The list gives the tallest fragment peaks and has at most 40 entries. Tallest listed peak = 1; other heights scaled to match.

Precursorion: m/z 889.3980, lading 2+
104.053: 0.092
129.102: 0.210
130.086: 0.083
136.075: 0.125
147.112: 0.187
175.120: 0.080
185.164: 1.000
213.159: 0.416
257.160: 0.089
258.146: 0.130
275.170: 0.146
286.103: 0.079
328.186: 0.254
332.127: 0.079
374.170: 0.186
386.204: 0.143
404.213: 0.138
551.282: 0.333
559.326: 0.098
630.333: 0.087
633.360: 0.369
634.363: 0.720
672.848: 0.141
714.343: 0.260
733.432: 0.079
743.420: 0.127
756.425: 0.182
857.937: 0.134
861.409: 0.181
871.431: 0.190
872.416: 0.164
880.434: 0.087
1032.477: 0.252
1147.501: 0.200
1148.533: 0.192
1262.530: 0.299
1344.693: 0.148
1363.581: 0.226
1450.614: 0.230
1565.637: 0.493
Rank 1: LVDSTDDGNFYFEQK (prob. 99%)
Mods: none
Elemental formula: C79H112N18O29
Bonds covered: 12 of 14
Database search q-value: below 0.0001
Precursor neutral mass: 1776.781 Da
Matched peaks: 147.11: y1 | 275.17: y2 | 404.21: y3 | 551.28: y4 | 714.34: y5 | 861.41: y6 | 1032.48: y8 | 1147.50: y9 | 1262.53: y10 | 1363.58: y11 | 1450.61: y12 | 1565.64: y13 | 213.16: b2 | 328.19: b3 | 129.10: y1-18 | 130.09: y1-17 | 257.16: y2-18 | 258.15: y2-17 | 386.20: y3-18 | 185.16: a2 | 136.08: immonium Y

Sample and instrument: The digest was prepared with trypsin. Data were collected with HCD fragmentation on Orbitrap Exploris 480.